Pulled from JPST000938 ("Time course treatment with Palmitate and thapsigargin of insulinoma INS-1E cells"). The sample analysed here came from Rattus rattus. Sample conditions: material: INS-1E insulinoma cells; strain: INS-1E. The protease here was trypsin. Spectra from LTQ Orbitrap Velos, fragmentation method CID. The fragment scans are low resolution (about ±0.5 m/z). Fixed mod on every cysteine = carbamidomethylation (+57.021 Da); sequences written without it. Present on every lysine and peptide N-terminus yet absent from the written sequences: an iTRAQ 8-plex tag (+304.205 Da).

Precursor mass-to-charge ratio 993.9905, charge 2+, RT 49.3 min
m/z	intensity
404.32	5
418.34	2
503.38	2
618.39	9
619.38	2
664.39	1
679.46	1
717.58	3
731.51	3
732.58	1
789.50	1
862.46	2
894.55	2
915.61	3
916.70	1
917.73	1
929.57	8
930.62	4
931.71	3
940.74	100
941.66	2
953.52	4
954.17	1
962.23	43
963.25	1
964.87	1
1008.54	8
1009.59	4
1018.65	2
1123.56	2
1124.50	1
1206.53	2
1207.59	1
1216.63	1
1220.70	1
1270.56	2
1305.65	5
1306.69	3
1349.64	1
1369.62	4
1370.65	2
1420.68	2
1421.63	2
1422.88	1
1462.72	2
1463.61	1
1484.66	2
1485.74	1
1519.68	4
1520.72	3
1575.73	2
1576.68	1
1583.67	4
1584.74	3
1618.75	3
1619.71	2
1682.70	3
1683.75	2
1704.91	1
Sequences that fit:
* VVDVM(ox)DNSQQQTFR (prob. 0.90)
Precursor error: -6.0 ppm; Bonds covered: 5 of 13; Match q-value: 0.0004; From protein: WD repeat and HMG-box DNA-binding protein 1 (Wdhd1, D3ZN63); Order not shown by the fragments: M5-D6, N7-R14
Assignments:
404.32 → b1
503.38 → b2
618.39 → b3
619.38 → b3 isotope
717.58 → b4
1008.54 → y8
1009.59 → y8 isotope
1270.56 → y10
1369.62 → y11
1370.65 → y11 isotope
1484.66 → y12
1485.74 → y12 isotope
1583.67 → y13
1584.74 → y13 isotope